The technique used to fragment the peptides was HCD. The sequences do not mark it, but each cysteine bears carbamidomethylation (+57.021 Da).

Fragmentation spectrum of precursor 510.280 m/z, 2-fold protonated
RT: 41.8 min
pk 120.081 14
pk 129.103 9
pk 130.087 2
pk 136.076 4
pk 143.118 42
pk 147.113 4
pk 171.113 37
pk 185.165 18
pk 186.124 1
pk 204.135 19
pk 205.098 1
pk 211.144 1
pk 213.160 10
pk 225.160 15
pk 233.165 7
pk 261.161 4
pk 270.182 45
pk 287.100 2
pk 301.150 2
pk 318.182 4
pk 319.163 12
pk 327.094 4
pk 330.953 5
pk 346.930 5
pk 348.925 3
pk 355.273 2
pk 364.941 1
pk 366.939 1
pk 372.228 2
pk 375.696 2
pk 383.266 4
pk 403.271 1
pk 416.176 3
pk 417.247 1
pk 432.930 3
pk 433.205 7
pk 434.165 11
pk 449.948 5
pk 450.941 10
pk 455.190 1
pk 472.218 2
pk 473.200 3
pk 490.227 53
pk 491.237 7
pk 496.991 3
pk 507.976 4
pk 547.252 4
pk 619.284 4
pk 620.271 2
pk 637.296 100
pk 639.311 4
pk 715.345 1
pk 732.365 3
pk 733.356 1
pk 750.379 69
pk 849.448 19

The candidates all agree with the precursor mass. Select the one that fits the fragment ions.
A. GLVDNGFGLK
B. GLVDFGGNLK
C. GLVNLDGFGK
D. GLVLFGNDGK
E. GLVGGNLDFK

Candidate D.

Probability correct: 0.99
Ion assignments:
m/z 147.113: y1
m/z 204.135: y2
m/z 319.163: y3
m/z 433.205: y4
m/z 490.227: y5
m/z 637.296: y6
m/z 750.379: y7
m/z 375.696: y7^2
m/z 849.448: y8
m/z 171.113: b2
m/z 270.182: b3
m/z 383.266: b4
m/z 129.103: y1-18
m/z 130.087: y1-17
m/z 186.124: y2-18
m/z 301.150: y3-18
m/z 416.176: y4-17
m/z 472.218: y5-18
m/z 473.200: y5-17
m/z 619.284: y6-18
m/z 620.271: y6-17
m/z 732.365: y7-18
m/z 733.356: y7-17
m/z 143.118: a2
m/z 355.273: a4
m/z 185.165: internal-LV-28
m/z 205.098: internal-FG
m/z 213.160: internal-LV
m/z 233.165: internal-LF-28
m/z 261.161: internal-LF
m/z 287.100: internal-GND
m/z 318.182: internal-LFG
m/z 434.165: internal-FGND
m/z 120.081: imm(F)